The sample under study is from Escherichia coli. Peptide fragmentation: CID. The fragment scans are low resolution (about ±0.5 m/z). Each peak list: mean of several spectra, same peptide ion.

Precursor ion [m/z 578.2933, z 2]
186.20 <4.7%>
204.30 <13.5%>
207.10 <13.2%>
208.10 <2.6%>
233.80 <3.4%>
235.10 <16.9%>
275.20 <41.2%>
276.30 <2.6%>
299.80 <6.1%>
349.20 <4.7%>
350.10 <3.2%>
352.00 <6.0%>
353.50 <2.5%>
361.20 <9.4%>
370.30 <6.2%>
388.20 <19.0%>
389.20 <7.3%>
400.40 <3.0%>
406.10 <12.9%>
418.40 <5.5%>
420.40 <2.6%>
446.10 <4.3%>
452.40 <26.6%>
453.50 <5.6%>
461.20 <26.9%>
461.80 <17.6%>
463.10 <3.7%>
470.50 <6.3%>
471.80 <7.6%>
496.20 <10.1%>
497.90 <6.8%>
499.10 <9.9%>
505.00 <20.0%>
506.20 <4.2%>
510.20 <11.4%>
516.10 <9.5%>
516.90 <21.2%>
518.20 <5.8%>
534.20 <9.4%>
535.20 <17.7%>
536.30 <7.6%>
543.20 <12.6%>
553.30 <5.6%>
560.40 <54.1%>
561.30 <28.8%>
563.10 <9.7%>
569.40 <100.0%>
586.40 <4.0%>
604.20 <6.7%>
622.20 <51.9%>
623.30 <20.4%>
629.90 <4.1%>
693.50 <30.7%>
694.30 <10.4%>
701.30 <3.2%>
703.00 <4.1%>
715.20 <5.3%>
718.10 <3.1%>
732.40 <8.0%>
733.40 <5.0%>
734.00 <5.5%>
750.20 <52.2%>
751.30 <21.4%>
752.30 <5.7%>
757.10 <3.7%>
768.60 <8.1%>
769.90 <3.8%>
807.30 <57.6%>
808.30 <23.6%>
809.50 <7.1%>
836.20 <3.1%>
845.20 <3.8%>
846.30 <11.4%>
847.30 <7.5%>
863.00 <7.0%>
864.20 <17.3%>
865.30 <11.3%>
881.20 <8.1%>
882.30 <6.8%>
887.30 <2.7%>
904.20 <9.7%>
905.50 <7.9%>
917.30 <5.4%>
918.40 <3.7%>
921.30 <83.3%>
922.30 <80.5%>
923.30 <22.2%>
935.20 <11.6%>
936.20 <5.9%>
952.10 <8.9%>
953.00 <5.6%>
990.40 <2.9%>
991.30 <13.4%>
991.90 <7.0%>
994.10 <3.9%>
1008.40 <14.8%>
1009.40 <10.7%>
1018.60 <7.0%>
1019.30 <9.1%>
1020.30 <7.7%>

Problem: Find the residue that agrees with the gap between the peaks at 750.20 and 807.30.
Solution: The spacing comes out at 57.10. That corresponds to glycine (G), residue mass 57.02.

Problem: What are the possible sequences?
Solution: {"FSNGGASFIAGK": "confident"}

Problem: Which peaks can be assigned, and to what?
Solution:
a2: 207.10
b2: 235.10
y3: 275.20
b3: 349.20
y4: 388.20
b4: 406.10
b5-NH3: 446.10
y10^2: 461.20
b5: 463.10
y11^2: 505.00
b6-H2O: 516.10
y5-NH3: 518.20
b6: 534.20
y5: 535.20
y5+i: 536.30
prec-H2O^2: 569.40
y6: 622.20
y6+i: 623.30
y7: 693.50
y8-H2O: 732.40
y8: 750.20
y8+i: 751.30
y9: 807.30
y9+i: 808.30
b9-NH3: 864.20
b9-NH3+i: 865.30
b9: 881.20
y10: 921.30
y11-H2O: 990.40
b11-H2O or y11-NH3: 991.30
y11: 1008.40

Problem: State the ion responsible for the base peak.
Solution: The signal at m/z 569.40 corresponds to prec-H2O^2, namely the whole peptide after loss of water.